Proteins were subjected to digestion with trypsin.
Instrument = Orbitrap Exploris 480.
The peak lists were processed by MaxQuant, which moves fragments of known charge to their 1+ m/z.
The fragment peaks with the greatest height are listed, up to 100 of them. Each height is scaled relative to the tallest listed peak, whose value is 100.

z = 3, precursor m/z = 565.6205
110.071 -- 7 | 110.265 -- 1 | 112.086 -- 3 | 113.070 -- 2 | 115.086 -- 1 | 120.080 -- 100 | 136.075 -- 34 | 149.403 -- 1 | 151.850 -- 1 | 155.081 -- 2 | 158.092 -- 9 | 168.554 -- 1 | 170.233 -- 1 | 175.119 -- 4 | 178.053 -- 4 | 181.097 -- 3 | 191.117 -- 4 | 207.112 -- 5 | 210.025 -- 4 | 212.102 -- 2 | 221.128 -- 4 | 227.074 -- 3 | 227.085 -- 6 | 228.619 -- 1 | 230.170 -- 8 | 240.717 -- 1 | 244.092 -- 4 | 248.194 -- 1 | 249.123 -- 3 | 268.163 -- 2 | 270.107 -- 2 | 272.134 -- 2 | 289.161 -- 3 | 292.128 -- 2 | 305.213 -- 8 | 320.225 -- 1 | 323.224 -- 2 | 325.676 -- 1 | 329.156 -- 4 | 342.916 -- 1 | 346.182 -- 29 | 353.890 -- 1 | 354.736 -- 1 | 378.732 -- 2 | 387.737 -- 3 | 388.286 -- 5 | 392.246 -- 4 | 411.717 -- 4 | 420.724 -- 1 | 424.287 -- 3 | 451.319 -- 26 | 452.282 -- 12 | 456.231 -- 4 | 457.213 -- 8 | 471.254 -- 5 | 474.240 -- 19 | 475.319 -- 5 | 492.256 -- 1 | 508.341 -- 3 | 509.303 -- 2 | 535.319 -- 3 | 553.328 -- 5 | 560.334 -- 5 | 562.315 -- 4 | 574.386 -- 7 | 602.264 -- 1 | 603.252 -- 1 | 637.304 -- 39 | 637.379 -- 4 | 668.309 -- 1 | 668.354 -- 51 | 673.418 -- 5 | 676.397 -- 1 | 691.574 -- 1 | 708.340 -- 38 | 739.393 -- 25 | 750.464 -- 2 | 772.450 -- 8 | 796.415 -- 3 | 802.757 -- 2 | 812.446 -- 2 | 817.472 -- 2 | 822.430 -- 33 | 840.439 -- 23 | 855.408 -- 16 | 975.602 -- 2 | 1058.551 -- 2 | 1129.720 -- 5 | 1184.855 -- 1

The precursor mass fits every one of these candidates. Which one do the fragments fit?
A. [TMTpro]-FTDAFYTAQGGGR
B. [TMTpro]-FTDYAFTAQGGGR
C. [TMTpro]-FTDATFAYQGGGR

Candidate C. How many b and y ions match? 8 for A, 7 for B and 13 for C.

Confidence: 99%
Fragment ions:
175.12  y1
289.16  y3
346.18  y4
474.24  y5
637.30  y6
708.34  y7
855.41  y8
452.28  b1
553.33  b2
668.35  b3
739.39  b4
840.44  b5
1058.55  b7
158.09  y1-NH3
272.13  y3-NH3
329.16  y4-NH3
457.21  y5-NH3
535.32  b2-H2O
822.43  b5-H2O
424.29  a1
812.45  a5
221.13  int TF-CO
249.12  int TF
292.13  int YQ
112.09  immonium R-NH3
120.08  immonium F
136.08  immonium Y
305.21  intact tag